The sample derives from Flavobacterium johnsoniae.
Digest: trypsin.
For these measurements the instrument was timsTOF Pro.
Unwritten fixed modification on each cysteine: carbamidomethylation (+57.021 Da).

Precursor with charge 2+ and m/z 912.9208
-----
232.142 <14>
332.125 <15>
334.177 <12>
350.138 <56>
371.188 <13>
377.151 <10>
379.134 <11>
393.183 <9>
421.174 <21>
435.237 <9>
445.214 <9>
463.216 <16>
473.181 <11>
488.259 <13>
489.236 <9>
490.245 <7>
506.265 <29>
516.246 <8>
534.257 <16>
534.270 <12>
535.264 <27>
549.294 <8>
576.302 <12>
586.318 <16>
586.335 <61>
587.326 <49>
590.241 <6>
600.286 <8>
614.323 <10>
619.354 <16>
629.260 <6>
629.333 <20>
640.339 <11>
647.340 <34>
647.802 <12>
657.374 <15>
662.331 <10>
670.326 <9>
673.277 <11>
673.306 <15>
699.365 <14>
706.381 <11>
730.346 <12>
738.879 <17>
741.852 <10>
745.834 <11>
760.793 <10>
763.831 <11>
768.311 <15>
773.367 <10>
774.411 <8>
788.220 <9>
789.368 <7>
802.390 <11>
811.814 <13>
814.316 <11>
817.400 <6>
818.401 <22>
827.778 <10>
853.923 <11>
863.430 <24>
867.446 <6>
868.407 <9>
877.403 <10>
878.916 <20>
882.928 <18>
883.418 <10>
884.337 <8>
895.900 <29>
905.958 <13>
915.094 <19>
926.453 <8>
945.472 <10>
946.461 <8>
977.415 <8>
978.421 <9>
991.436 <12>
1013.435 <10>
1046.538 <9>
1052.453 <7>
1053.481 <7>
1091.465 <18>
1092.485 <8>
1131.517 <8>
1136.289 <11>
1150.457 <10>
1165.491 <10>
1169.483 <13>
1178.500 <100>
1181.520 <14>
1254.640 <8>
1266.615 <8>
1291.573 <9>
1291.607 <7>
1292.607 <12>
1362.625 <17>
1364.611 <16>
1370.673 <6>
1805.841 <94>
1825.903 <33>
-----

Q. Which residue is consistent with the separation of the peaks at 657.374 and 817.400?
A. For a gap of 160.026, the match is cysteine (C) with carbamidomethylation, with residue mass 160.031.

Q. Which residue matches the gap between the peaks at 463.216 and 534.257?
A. A gap of 71.041 fits alanine (A), residue mass 71.037.

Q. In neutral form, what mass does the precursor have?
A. Subtract 1.00728 from the m/z and multiply the result by 2: 1823.827 Da.

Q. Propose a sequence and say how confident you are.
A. EGYIALSNCCAPNVTR (prob. 99%)

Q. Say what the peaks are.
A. y10 1178.500; y5 586.335; b3 350.138; b6 647.340; a5 506.265; b6-H2O 629.333; y9 1091.465; y12 1362.625; b4 463.216; b5 534.257; y6 657.374; y12-NH3^2+ 673.306; b3-H2O 332.125; int(GYI) 334.177; b9-NH3 991.436; y6-NH3 640.339; b10-H2O 1150.457; y11 1291.573; b4-H2O 445.214; y8 iso1 978.421; b5-H2O 516.246; y8 977.415; y7 817.400

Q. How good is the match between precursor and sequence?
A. theoretical_mz=912.9220; error=-1.3 ppm.

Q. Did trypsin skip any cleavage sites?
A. No, none.

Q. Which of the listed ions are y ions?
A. y5, y6, y7, y8, y9, y10, y11 and y12.